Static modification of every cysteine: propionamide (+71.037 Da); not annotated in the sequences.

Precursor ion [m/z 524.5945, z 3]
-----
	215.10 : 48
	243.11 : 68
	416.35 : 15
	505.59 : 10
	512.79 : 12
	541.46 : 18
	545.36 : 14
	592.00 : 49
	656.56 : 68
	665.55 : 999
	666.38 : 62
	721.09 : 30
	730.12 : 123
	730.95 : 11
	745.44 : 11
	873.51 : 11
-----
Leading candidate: LEFTAHGASIEGPDK
Estimated confidence: 0.99
Mods: none
Formula: C69H106N18O24
Calculated monoisotopic mass: 1570.7627 Da
Mass error: -0.7 ppm
Intensity explained: 87%
Measured neutral mass: 1570.762 Da
Order taken from the database: T4-H6, G7-A8, S9-I10, E11-K15
Fragment matches: 545.36 is y5, 745.44 is y7, 873.51 is y9, 592.00 is y12(2+), 665.55 is y13(2+), 730.12 is y14(2+), 243.11 is b2, 721.09 is y14-18(2+), 215.10 is a2

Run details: Experimental condition: run type: fraction series; organism: Methanosaeta and Candidatus Velamenicoccus archaeovorus (enrichment culture); material: cells; medium: methanogenic medium with limonene as carbon source; extract: 10 000 S pellet (10kS cells); fraction: gel slice 10. Proteins were subjected to digestion with trypsin. For these measurements the instrument was LTQ Orbitrap Velos and fragmentation was done by CID. Expect fragment mass errors of up to 0.5 m/z.